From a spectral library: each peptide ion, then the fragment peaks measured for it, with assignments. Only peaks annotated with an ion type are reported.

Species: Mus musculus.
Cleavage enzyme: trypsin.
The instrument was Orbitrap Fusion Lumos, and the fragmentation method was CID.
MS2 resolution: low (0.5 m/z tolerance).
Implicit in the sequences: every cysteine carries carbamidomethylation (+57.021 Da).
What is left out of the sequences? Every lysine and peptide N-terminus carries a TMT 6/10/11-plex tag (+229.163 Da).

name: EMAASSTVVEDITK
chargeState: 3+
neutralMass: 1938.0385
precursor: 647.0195
mz_array: [376.25, 377.23, 477.33, 478.30, 494.93, 503.64, 553.51, 590.38, 618.03, 675.54, 705.40, 732.16, 773.61, 782.66, 834.44, 933.47, 1006.49]
intensity_array: [67, 14, 75, 19, 17, 7, 29, 9, 29, 19, 11, 83, 9, 100, 7, 6, 13]
label: ["y1", "y1 M+1", "y2", "y2 M+1", "b8-H2O++", "b8++", "b9++", "y3", "b10++", "b11++", "y4", "b12++", "b13-H2O++", "b13++", "y5", "y6", "b8"]
Match confidence: 0.99

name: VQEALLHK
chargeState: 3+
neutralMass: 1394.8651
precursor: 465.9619
mz_array: [257.16, 313.84, 329.20, 376.27, 405.91, 433.28, 460.25, 510.93, 513.16, 514.23, 586.28, 657.40, 770.52, 883.53]
intensity_array: [63, 31, 29, 71, 19, 45, 34, 16, 100, 17, 25, 34, 51, 35]
label: ["y2++", "y3++ or y6+++", "b1 or b4++", "y1", "y5++", "b6-H2O++", "precursor-H2O+++", "b7++", "y2", "y2 M+1", "b3", "b4", "b5", "b6"]
Match confidence: 0.99